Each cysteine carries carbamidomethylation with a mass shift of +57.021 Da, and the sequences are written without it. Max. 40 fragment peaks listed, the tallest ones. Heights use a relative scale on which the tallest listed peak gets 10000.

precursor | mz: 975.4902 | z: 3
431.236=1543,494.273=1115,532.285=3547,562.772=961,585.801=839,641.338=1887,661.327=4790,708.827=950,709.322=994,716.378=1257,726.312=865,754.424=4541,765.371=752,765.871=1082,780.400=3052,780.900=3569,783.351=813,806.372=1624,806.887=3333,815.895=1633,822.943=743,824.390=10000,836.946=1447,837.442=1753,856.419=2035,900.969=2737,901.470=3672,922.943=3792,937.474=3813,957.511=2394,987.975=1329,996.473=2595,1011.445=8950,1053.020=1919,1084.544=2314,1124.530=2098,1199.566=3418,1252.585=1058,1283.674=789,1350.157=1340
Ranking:
1. TIHAAFIPFGDIFE[Methyl]VQLPMDYETQK [0.30]
Fragment matches: y8+ (1011.45), b7+ (754.42), b16++ iso1 (901.47), b16++ (900.97), b17++ (957.51), y9+ (1124.53), b6+ (641.34), b15++ iso1 (837.44), b15++ (836.95), b5+ (494.27), y10+ (1252.59), y9++ (562.77), b11++ (585.80), y6+ (783.35), b12+ (1283.67)

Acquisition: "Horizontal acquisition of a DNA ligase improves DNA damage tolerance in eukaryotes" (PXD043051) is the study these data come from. Source species: Adineta vaga. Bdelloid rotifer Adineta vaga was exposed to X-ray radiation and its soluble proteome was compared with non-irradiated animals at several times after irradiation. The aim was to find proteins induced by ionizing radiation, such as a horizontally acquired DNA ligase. Proteins were subjected to digestion with trypsin. The instrument was timsTOF Pro.